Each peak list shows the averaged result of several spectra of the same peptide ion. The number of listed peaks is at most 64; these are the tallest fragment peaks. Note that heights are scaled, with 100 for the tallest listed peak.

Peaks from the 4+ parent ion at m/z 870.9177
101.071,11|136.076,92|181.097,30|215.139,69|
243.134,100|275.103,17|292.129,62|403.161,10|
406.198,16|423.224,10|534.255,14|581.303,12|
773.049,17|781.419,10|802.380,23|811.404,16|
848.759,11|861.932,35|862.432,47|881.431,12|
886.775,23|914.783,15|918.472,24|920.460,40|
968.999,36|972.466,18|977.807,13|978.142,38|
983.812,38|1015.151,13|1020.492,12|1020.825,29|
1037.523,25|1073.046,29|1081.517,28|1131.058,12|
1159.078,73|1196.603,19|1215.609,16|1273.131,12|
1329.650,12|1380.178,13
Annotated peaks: b2 = 243.134, imm(Y) = 136.076, y22 2+ = 1159.078, a2 = 215.139, int YQ = 292.129, y16 2+ isotope = 862.432, y18 2+ = 968.999, y16 2+ = 861.932, y20 2+ = 1073.046, y19 2+ = 1037.523, y17 2+ = 918.472, y11 = 1196.603, y22 3+ = 773.049, y23 2+ = 1215.609, b3 = 406.198, b4 = 534.255, y24 2+ = 1273.131, y5 = 581.303, imm(Q) = 101.071, y7 = 781.419, int WTN(+0.98) = 403.161
Proposed peptide: LEYQWTN(+0.98)N(+0.98)IGDAHTIGTRPDNGMLSLGVSYR
Confidence: 90%
Calculated mass: 3479.6416 Da
Bond coverage: 14 of 30
From protein: Outer membrane protein A (ompA, P0A910)
Protein positions: 160-190

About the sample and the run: The sample comes from Escherichia coli. Fragmentation was done with HCD.